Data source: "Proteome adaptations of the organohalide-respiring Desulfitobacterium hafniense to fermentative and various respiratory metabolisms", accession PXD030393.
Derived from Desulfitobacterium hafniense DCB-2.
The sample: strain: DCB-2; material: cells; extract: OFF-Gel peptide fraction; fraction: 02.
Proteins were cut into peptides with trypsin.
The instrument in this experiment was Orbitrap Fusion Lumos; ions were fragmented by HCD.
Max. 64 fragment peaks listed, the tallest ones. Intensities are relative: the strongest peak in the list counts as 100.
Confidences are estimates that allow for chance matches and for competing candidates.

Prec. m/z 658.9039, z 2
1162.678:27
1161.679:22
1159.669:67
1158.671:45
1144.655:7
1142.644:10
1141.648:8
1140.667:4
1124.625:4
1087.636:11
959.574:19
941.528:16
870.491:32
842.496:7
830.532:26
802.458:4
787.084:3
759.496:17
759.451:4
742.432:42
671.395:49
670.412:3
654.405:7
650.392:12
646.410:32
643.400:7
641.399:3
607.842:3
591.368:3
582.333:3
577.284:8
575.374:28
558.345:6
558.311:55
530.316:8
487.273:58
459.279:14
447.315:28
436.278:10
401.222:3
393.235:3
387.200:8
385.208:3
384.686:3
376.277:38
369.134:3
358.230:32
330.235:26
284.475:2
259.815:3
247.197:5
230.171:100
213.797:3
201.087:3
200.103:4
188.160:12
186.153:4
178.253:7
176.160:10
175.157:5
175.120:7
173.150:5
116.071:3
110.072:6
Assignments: 200.103 (internal-AQ) | 201.087 (internal-EA) | 230.171 (cleaved tag) | 330.235 (a(1)+) | 358.230 (b(1)+) | 376.277 (y(1)+) | 385.208 (internal-EALA) | 447.315 (y(2)+) | 459.279 (a(2)+) | 487.273 (b(2)+) | 530.316 (a(3)+) | 558.311 (b(3)+) | 558.345 (y(3)-NH3+) | 575.374 (y(3)+) | 643.400 (a(4)+) | 646.410 (y(4)+) | 650.392 (parent-NH3++) | 671.395 (b(4)+) | 742.432 (b(5)+) | 759.496 (y(5)+) | 830.532 (y(6)+) | 842.496 (a(6)+) | 870.491 (b(6)+) | 941.528 (b(7)+) | 959.574 (y(7)+)
Assignment: [+229.1629]-QEALAQAK[+229.1629]
Estimated confidence: 0.99
Modified residues: a TMT 6/10/11-plex tag on the N-terminus and a TMT 6/10/11-plex tag on K8 | Elemental formula: C52[13C]8H103N13[15N]2O17 | Mass error: +5.1 ppm | Share of listed intensity explained: 66% | Bonds covered: 7 of 7 | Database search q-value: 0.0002 | From protein: Glutamyl-tRNA(Gln) amidotransferase subunit A (gatA, B8FP46) | Position in protein: 49-56 | Taxon: Desulfitobacterium hafniense | Measured neutral mass: 1315.793 Da | Residues the ladder does not order: none